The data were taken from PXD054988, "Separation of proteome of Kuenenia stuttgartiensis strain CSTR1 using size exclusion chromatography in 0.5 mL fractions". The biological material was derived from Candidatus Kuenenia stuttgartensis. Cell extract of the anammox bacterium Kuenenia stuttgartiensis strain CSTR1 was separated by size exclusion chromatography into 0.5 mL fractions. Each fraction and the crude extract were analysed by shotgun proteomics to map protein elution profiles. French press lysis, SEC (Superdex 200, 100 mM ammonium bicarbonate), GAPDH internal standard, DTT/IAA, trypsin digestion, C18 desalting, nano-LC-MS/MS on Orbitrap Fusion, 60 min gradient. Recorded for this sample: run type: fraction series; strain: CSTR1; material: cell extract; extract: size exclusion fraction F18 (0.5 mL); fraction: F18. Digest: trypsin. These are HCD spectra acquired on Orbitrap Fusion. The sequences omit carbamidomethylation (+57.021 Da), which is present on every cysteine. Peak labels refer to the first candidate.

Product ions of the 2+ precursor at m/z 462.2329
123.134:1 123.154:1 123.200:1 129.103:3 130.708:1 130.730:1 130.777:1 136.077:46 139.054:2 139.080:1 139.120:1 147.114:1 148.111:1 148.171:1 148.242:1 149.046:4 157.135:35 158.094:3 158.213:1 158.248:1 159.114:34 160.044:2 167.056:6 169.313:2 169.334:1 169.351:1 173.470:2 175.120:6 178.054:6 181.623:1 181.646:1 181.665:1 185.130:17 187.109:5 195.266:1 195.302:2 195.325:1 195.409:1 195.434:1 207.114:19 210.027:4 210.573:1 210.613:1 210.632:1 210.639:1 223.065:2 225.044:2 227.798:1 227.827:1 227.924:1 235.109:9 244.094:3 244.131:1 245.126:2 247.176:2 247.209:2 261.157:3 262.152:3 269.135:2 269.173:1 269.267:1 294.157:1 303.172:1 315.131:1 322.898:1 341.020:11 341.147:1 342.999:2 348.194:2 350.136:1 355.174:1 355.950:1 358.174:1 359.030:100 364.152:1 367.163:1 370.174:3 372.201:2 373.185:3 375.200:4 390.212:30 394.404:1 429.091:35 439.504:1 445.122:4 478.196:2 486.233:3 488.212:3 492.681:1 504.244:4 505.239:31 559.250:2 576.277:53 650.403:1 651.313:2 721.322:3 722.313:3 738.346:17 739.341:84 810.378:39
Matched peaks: [(175.120, "y1"), (262.152, "y2"), (390.212, "y3"), (505.239, "y4"), (576.277, "y5"), (739.341, "y6"), (370.174, "y6^2+"), (810.378, "y7"), (185.130, "b2"), (348.194, "b3"), (158.094, "y1-NH3"), (245.126, "y2-NH3"), (372.201, "y3-H2O"), (373.185, "y3-NH3"), (488.212, "y4-NH3"), (559.250, "y5-NH3"), (722.313, "y6-NH3"), (157.135, "a2"), (207.114, "internal AY-CO"), (235.109, "internal AY"), (244.094, "internal DQ"), (315.131, "internal ADQ"), (350.136, "internal YAD"), (478.196, "internal YADQ"), (136.077, "immonium Y")]
Peptide: LAYADQSR
Confidence: almost certain, 99%
Modifications: none; Elemental formula: C39H62N12O14; Protein: Energy-dependent translational throttle protein EttA (oleB, Q1Q5R4); Residues: 393-400; Measured neutral mass: 922.451 Da; Order taken from the database: none